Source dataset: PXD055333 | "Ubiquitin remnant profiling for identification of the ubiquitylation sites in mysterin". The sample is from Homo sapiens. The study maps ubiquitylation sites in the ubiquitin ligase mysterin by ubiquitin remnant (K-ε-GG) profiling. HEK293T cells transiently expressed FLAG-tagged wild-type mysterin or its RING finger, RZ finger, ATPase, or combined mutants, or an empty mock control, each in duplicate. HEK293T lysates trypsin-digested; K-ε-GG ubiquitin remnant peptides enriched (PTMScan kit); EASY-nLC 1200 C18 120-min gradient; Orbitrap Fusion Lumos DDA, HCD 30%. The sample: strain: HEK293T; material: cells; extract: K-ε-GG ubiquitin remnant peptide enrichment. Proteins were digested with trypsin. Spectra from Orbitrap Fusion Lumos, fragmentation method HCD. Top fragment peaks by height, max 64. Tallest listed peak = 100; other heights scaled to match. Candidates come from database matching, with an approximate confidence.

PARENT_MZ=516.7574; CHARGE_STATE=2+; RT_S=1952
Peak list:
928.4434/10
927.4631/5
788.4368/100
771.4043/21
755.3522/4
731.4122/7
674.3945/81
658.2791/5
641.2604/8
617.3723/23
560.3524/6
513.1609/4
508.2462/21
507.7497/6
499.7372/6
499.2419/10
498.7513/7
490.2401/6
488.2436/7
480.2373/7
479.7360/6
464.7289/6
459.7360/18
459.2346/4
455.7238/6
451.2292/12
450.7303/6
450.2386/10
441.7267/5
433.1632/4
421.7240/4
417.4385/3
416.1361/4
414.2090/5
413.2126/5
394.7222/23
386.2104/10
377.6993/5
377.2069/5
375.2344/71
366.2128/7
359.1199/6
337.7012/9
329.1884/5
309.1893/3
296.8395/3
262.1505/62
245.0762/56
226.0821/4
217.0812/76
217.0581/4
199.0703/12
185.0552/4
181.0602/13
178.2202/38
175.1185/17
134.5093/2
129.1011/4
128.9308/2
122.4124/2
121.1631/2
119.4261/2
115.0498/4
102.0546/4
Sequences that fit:
1. EDGGGKDRAK: 0.90
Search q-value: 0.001
Organism: Homo sapiens
Fragment annotation: y8 788.44 | y6 674.39 | a2 217.08 | b2 245.08 | y5 617.37 | y8++ 394.72 | y8-NH3 771.40 | precursor-NH3++ 508.25 | y8-NH3++ 386.21 | y6++ 337.70 | b7-H2O 641.26 | y7++ 366.21 | y7 731.41 | b4 359.12 | precursor-H2O++ 507.75 | y6-NH3++ 329.19 | a1 102.05 | y1-H2O 129.10 | internal-GG 115.05 | b5 416.14 | y5++ 309.19